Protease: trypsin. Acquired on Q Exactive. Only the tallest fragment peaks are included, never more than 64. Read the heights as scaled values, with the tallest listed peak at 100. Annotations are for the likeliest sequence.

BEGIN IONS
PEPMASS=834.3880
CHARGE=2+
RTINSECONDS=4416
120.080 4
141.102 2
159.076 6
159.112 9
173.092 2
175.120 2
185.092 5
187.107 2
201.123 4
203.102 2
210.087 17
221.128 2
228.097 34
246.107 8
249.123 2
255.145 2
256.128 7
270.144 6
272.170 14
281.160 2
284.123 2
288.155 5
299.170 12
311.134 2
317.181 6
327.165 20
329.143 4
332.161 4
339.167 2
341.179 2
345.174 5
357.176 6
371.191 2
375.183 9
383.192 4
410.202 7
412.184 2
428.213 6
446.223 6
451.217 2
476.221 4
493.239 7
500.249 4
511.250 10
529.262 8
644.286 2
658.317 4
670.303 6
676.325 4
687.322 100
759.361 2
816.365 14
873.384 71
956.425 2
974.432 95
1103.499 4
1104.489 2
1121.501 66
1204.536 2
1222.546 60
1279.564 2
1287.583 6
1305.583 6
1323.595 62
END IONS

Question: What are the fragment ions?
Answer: 175.120 [y1] | 272.170 [y2] | 375.183 [y3] | 687.322 [y6] | 816.365 [y7] | 873.384 [y8] | 974.432 [y9] | 1121.501 [y10] | 1222.546 [y11] | 1323.595 [y12] | 159.076 [b2] | 246.107 [b3] | 345.174 [b4] | 446.223 [b5] | 255.145 [y2-NH3] | 956.425 [y9-H2O] | 1103.499 [y10-H2O] | 1204.536 [y11-H2O] | 1305.583 [y12-H2O] | 228.097 [b3-H2O] | 327.165 [b4-H2O] | 428.213 [b5-H2O] | 529.262 [b6-H2O] | 676.325 [b7-H2O] | 317.181 [a4] | 159.112 [internal SV-CO] | 185.092 [internal TT-H2O] | 187.107 [internal SV] | 201.123 [internal VT] | 203.102 [internal TT] | 221.128 [internal TF-CO] | 249.123 [internal TF] | 270.144 [internal SVT-H2O] | 284.123 [internal GEP] | 288.155 [internal SVT] | 451.217 [internal TTFT] | 120.080 [imm F]

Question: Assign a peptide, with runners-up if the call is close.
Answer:
1. ASSVTTFTGEPNTCPR: very strong, 99%

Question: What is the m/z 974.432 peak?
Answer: At m/z 974.432: y9, corresponding to the last 9 residues (TGEPNTCPR), charge 1+.

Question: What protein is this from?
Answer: Cysteine-rich protein 2 (CRIP2, A0A1D5QHS1, Macaca mulatta), residues 185 to 200.